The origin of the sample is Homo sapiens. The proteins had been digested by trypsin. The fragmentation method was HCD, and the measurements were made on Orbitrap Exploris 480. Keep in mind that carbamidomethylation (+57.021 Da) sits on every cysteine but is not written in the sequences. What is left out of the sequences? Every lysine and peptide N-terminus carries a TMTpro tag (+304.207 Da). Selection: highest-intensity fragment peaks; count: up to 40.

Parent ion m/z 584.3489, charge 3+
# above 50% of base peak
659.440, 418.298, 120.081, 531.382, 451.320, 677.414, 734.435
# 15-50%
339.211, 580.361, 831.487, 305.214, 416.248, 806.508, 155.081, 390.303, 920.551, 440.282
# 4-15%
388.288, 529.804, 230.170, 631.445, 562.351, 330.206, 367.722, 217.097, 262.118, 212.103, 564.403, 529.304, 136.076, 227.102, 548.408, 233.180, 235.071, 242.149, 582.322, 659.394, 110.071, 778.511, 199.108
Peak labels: Imm-F 120.081 | internal PG 155.081 | internal PE-CO 199.108 | internal NP 212.103 | internal PE 227.102 | internal IQ 242.149 | internal FN 262.118 | whole tag 305.214 | y3-H2O^2+ 330.206 | y3^2+ 339.211 | y4^2+ 367.722 | a1 390.303 | y5^2+ 416.248 | b1 418.298 | y1 451.320 | b2 531.382 | y2-H2O 562.351 | y2 580.361 | a3 631.445 | b3 659.440 | y3 677.414 | y4 734.435 | a4 778.511 | b4 806.508 | y5 831.487 | b5 920.551
Match: IIQFNPGPEK (0.99)
Molecular formula: C69[13C]14H133N15[15N]4O21
Mass error: -1.5 ppm
Intensity explained: 87%
Measured neutral mass: 1750.025 Da
Stretches of unproven order: none